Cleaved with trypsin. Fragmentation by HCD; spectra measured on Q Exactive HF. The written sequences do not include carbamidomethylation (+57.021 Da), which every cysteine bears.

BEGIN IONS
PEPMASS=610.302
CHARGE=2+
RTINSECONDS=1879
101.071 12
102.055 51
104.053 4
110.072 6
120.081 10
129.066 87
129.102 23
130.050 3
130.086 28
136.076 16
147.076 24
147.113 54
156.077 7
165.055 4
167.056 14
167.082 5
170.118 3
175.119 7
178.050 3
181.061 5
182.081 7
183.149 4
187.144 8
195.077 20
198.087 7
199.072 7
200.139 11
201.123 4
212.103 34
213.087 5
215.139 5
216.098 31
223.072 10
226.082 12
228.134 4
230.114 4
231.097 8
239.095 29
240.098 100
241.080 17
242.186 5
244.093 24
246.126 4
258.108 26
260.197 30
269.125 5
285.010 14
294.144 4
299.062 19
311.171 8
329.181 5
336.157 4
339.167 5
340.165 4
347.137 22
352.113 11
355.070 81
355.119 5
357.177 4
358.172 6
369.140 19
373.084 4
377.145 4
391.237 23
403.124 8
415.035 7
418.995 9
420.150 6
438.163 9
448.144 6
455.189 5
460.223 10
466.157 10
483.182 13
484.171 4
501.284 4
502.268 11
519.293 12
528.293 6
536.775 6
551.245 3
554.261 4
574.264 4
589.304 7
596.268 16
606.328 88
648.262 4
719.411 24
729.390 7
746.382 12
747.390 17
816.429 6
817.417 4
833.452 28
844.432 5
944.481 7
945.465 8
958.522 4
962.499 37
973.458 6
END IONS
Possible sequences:
#1 EQENISQMLK | confident
Modified residues: none; Bonds covered: 8 of 9; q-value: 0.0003; Order not shown by the fragments: E1-Q2
Assignments:
  101.071 immonium Q
  102.055 a1
  104.053 immonium M
  129.102 y1-H2O
  130.086 y1-NH3
  147.113 y1
  198.087 internal SQ-H2O
  200.139 internal NI-CO
  201.123 internal IS
  216.098 internal SQ
  226.082 internal EN-H2O
  228.134 internal NI
  230.114 a2
  240.098 b2-H2O
  241.080 b2-NH3
  242.186 y2-H2O
  244.093 internal EN
  258.108 b2
  260.197 y2
  311.171 internal ISQ-H2O
  329.181 internal ISQ
  339.167 internal ENI-H2O
  347.137 internal SQM
  357.177 internal ENI
  369.140 b3-H2O
  391.237 y3
  460.223 internal ISQM
  483.182 b4-H2O
  484.171 b4-NH3
  501.284 y4-H2O
  502.268 y4-NH3
  519.293 y4
  536.775 y9-H2O 2+
  589.304 y5-NH3
  596.268 b5-H2O
  606.328 y5
  719.411 y6
  816.429 y7-NH3
  833.452 y7
  944.481 y8-H2O
  945.465 y8-NH3
  962.499 y8